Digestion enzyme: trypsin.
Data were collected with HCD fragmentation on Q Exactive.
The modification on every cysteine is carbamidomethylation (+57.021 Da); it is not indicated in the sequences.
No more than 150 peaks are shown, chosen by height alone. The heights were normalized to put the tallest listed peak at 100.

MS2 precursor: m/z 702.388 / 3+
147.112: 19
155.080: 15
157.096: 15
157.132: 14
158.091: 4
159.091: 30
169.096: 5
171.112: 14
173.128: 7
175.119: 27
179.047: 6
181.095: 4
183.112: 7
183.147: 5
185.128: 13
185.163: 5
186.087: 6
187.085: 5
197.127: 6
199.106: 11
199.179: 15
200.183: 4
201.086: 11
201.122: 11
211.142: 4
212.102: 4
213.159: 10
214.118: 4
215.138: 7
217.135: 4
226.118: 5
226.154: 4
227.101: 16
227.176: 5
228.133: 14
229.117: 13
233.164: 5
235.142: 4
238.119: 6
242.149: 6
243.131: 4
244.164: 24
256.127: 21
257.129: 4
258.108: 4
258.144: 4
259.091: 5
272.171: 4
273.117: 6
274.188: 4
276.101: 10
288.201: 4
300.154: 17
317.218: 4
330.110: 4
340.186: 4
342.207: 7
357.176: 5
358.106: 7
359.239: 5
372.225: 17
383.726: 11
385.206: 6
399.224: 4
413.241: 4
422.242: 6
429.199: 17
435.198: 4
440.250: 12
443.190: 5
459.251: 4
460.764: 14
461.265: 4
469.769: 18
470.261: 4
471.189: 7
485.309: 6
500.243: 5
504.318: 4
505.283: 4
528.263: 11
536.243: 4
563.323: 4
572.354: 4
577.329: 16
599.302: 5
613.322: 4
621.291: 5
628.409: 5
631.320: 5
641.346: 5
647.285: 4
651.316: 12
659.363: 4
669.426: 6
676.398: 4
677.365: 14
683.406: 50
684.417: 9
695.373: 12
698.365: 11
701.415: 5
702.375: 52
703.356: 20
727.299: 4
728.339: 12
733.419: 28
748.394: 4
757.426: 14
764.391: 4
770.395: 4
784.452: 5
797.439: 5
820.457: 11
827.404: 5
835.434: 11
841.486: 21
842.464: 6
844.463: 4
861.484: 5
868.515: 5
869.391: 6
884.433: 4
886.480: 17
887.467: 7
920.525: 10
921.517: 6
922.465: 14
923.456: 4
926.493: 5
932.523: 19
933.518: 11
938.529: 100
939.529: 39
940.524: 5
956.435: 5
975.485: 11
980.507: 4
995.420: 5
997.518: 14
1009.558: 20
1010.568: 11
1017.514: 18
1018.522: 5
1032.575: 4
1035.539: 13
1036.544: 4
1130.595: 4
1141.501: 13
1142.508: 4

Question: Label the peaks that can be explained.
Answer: y1 at 147.11; b2 at 157.10; internal APG at 226.12; y2-H2O at 226.15; internal PGT-H2O at 238.12; internal AVA at 242.15; y2 at 244.16; internal PGT at 256.13; internal PGT isotope at 257.13; internal DLA at 300.15; y7(2+) at 342.21; internal GTPT at 357.18; y4 at 372.23; y8-H2O(2+) at 383.73; b4 at 385.21; internal VEAV at 399.22; internal IDLA at 413.24; internal DLAE at 429.20; internal PTIGA at 440.25; y10-H2O(2+) at 460.76; y10-H2O(2+) isotope at 461.27; y10(2+) at 469.77; y5 at 485.31; y11(2+) at 505.28; y7 at 683.41; b7 at 698.37; y8 at 784.45; b8 at 797.44; y9 at 841.49; y10-H2O at 920.53; y10-NH3 at 921.52; b9 at 926.49; y10 at 938.53; y10 isotope at 939.53; y10 2nd isotope at 940.52; b10 at 997.52; y11 at 1009.56; y11 isotope at 1010.57

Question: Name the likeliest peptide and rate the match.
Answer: GVIDLAEVEAVAPGTPTIGAPK 99%